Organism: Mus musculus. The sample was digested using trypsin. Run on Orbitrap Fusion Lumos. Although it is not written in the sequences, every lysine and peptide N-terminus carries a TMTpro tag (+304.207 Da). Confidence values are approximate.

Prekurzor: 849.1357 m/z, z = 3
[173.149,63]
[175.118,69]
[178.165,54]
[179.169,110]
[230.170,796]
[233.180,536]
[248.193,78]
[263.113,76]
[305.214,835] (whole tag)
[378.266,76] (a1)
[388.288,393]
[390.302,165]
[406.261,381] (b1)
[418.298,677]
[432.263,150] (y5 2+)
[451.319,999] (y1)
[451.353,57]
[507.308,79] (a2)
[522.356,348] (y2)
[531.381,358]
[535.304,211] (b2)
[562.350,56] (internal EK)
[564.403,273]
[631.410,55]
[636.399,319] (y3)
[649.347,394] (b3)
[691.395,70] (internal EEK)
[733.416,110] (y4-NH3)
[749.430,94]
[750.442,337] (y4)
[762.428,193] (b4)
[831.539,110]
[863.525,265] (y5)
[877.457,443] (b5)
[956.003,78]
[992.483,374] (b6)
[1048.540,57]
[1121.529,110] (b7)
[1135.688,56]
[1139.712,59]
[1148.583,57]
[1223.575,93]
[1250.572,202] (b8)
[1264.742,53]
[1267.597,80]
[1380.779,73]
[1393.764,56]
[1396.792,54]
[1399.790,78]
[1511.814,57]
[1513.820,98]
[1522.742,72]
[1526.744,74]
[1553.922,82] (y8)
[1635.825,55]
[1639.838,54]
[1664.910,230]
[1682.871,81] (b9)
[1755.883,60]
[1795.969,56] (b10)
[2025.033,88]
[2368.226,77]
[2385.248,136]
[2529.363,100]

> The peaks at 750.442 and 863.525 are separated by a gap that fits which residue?
The peaks are 113.083 apart, matching leucine or isoleucine (L/I) with residue mass 113.084.

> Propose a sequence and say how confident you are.
1) TENLDDEEKLNNAK (prob. 0.99)

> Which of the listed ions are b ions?
b1, b2, b3, b4, b5, b6, b7, b8, b9 and b10.

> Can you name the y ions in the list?
y1, y2, y3, y4, y5 and y8.

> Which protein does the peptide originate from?
Plastin-2 (Lcp1, Q61233), residues 571 to 584.

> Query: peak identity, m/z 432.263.
The peak at m/z 432.263 is y5 2+: the last 5 residues (LNNAK), charge 2+.